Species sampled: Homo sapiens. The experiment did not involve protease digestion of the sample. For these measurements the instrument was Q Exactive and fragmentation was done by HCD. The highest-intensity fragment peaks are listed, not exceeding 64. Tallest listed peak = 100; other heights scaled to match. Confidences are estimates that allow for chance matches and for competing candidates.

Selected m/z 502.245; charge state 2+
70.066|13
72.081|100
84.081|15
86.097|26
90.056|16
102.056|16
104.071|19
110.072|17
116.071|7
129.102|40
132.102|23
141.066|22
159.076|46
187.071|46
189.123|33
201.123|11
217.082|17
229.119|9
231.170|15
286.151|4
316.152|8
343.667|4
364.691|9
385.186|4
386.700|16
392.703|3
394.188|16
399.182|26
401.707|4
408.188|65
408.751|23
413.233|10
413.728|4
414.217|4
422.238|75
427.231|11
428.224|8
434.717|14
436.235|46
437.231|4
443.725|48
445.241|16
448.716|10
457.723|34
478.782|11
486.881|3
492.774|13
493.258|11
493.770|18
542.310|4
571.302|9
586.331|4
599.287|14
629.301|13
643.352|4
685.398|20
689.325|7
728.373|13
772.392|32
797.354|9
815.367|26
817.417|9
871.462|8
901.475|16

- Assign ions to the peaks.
  y1 +A 90.06, y2 +V 189.12, y6 689.33, y7 +K 817.42, b2 +GE 187.07, b5 +KFH 599.29, b6 2+ +S 343.67, b7 +E 815.37, b7 2+ 408.19, b8 2+ +V 457.72, b7-H2O 797.35, b7-H2O 2+ 399.18, b8-H2O 2+ 448.72, a2 159.08, a5 571.30, internal SEV 316.15, internal KFH 413.23, imm. V 72.08, imm. K-NH3 84.08, imm. E 102.06, imm. H 110.07

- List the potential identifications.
  GEKFHSEVA
Confidence: almost certain, 99%
Other candidates: nothing close

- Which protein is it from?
  ADP-ribosylation factor-binding protein GGA2 (GGA2, Q9UJY4), residues 94 to 102.